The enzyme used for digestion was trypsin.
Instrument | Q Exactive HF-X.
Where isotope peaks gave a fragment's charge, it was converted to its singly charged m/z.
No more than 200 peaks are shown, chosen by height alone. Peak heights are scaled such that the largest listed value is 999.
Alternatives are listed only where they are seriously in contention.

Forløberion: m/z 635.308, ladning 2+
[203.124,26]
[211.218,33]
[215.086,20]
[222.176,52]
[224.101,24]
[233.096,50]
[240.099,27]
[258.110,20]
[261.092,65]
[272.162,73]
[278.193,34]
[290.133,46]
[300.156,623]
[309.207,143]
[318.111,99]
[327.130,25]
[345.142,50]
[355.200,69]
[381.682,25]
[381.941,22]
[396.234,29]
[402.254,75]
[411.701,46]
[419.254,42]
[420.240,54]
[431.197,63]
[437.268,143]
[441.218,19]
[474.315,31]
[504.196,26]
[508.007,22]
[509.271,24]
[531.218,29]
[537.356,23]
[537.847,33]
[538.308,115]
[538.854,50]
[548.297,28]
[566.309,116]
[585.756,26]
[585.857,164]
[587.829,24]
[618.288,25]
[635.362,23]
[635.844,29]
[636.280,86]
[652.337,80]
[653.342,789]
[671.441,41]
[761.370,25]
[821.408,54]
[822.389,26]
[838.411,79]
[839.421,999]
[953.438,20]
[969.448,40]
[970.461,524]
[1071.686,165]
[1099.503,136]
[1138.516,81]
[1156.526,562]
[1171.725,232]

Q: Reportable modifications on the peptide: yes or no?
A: Yes, modified as follows: a SILAC label on K11.

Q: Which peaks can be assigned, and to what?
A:
| m/z | ion |
|---|---|
| 222.176 | y2 |
| 309.207 | y3 |
| 437.268 | y4 |
| 566.309 | y5 |
| 653.342 | y6 |
| 839.421 | y7 |
| 970.461 | y8 |
| 1099.503 | y9 |
| 1156.526 | y10 |
| 300.156 | b3 |
| 431.197 | b4 |
| 419.254 | y4-H2O |
| 420.240 | y4-NH3 |
| 548.297 | y5-H2O |
| 821.408 | y7-H2O |
| 822.389 | y7-NH3 |
| 411.701 | y7-NH3++ |
| 953.438 | y8-NH3 |
| 1138.516 | y10-H2O |
| 272.162 | a3 |
| 233.096 | int(EM-CO) |
| 240.099 | int(EQ-H2O) |
| 258.110 | int(EQ) |
| 261.092 | int(EM) |
| 318.111 | int(GEM) |
| 327.130 | int(SEQ-H2O) |
| 345.142 | int(SEQ) |
| 504.196 | int(GEMW) |
| 531.218 | int(WSEQ) |

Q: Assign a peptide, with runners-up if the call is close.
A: LGEMWSEQSAK(+4)
Reliability: 0.99

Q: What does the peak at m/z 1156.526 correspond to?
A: What appears at m/z 1156.526 is y10, namely the last 10 residues (GEMWSEQSAK), charge 1+.

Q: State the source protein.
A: High mobility group protein B2 (HMGB2, P26583), residues 129 to 139.

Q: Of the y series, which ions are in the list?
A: y2, y3, y4, y5, y6, y7, y8, y9 and y10.